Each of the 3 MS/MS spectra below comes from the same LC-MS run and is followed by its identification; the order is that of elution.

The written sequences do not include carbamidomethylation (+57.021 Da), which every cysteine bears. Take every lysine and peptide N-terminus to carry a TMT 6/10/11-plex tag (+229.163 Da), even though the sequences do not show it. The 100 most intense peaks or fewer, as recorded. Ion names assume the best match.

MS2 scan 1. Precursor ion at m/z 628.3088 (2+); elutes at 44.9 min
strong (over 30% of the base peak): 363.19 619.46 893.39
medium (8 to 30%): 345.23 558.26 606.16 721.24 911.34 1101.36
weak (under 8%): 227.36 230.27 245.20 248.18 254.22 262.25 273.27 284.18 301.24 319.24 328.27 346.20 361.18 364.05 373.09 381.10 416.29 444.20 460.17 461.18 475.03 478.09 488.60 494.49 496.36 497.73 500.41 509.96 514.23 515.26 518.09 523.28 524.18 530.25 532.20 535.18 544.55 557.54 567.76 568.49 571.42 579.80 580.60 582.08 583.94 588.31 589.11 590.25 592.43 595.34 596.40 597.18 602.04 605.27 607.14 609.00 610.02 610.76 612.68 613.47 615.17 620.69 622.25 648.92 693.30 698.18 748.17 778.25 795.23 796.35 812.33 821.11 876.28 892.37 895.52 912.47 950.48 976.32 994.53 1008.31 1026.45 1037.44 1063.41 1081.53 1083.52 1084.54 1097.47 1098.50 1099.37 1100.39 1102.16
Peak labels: 345.23 -> b1, 363.19 -> y3, 364.05 -> y3 iso1, 416.29 -> a2, 444.20 -> b2, 460.17 -> y4-H2O, 461.18 -> y4-NH3, 518.09 -> y5-NH3, 535.18 -> y5, 558.26 -> b3, 619.46 -> prec-H2O(2+), 693.30 -> a4, 698.18 -> y6, 721.24 -> b4, 778.25 -> b5, 795.23 -> y7-NH3, 812.33 -> y7, 893.39 -> b6, 911.34 -> y8, 912.47 -> y8 iso1, 994.53 -> b7, 1081.53 -> b8
Peptide call: DVNYGDTSR
Chance of being right: 99%

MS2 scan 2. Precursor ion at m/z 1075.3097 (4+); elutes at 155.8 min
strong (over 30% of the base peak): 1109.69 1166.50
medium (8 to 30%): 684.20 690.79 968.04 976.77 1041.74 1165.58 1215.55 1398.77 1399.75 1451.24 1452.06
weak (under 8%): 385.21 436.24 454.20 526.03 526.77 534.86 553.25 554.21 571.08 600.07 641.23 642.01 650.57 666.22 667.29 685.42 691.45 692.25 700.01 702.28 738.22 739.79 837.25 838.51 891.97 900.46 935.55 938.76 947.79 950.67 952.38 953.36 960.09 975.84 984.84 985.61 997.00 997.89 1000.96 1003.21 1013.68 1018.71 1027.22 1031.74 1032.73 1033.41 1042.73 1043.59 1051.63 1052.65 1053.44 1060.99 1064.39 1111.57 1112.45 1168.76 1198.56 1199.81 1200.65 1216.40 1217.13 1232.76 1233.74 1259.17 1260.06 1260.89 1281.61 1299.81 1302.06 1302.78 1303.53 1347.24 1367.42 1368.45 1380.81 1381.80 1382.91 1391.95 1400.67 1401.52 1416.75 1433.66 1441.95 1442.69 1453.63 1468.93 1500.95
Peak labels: 952.38 -> b6, 953.36 -> b6 iso1, 1041.74 -> b17(2+), 1051.63 -> b7, 1052.65 -> b7 iso1, 1165.58 -> y21(2+), 1198.56 -> b8, 1215.55 -> y22(2+), 1281.61 -> b9-H2O, 1398.77 -> b10, 1399.75 -> b10 iso1, 1441.95 -> y27-H2O(2+), 1451.24 -> y27(2+)
Peptide call: EYTDVDVFTVPAESSVLPPGVTLNTEHQDLITPVMVR
Chance of being right: 90%

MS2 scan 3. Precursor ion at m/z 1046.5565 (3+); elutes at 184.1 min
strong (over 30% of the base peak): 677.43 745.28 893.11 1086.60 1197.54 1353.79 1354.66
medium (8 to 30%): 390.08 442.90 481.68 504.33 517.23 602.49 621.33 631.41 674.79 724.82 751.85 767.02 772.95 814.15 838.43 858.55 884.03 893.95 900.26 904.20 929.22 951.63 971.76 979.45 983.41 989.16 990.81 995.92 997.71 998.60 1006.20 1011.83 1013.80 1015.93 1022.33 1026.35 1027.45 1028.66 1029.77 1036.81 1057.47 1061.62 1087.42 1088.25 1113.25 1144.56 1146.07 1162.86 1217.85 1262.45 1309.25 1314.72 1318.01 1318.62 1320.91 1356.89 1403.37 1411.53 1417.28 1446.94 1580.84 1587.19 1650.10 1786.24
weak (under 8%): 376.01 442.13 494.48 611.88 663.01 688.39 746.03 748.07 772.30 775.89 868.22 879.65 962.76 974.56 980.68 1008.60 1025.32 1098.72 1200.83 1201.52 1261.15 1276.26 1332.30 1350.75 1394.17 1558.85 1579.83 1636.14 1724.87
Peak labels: 390.08 -> b1, 504.33 -> y4, 631.41 -> b4, 677.43 -> b12(2+), 688.39 -> y6, 745.28 -> y7, 751.85 -> y15(2+), 858.55 -> y8, 893.11 -> y18(2+), 1086.60 -> b9, 1087.42 -> b9 iso1, 1197.54 -> b23(2+), 1261.15 -> b25(2+), 1318.01 -> b26(2+) or y13, 1318.62 -> y28(2+), 1353.79 -> b12, 1558.85 -> y16, 1579.83 -> b14
Peptide call: CLAGPTADAPGLPEGPSGFLAALGALSELR
Chance of being right: 99%

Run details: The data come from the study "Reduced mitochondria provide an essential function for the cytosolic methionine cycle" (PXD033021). Sample: Paratrimastix pyriformis. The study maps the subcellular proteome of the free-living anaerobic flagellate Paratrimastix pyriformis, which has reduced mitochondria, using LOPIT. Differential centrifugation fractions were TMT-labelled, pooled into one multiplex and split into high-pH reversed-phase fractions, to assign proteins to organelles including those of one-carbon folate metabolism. Sample details: material: cells; tmt channels: differential centrifugation subcellular fractions (LOPIT). Digest: trypsin. Recorded with CID fragmentation (instrument: Orbitrap Fusion). Low-resolution MS/MS; allow 0.5 m/z on fragment masses.